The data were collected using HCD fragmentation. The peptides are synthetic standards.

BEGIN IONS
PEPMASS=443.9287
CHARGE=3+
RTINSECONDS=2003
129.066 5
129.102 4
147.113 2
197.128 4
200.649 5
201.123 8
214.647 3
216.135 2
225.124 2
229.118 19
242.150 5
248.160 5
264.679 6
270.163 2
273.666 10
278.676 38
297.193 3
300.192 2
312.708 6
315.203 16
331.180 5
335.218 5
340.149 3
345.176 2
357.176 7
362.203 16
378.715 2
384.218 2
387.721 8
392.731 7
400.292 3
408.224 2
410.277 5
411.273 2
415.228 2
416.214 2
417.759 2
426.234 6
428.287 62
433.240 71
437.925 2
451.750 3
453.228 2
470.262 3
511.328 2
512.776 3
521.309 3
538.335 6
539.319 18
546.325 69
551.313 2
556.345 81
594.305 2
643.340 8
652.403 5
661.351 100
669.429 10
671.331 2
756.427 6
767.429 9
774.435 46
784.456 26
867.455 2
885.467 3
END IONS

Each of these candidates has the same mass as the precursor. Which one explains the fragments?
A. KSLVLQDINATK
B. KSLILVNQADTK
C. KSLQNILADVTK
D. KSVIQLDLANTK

Answer: D

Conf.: confident
Explained peaks: y1-H2O at 129.102 | y1 at 147.113 | internal-LD-CO at 201.123 | b4++ at 214.647 | b2 at 216.135 | internal-LD at 229.118 | internal-IQ at 242.150 | y2 at 248.160 | b5-NH3++ at 270.163 | y5++ at 273.666 | b5++ at 278.676 | b3-H2O at 297.193 | internal-SVI at 300.192 | b3 at 315.203 | y6++ at 331.180 | b6++ at 335.218 | y3-NH3 at 345.176 | internal-QLD at 357.176 | y3 at 362.203 | y7-H2O++ at 378.715 | b7-NH3++ at 384.218 | y7++ at 387.721 | b7++ at 392.731 | a4 at 400.292 | b4-H2O at 410.277 | y4-H2O at 415.228 | y4-NH3 at 416.214 | b4 at 428.287 | y4 at 433.240 | p-H2O+++ at 437.925 | y8++ at 451.750 | internal-IQLD at 470.262 | b5-H2O at 538.335 | b5-NH3 at 539.319 | y5 at 546.325 | b5 at 556.345 | y6-H2O at 643.340 | b6-NH3 at 652.403 | y6 at 661.351 | b6 at 669.429 | y7-H2O at 756.427 | b7-NH3 at 767.429 | y7 at 774.435 | b7 at 784.456 | y8-NH3 at 885.467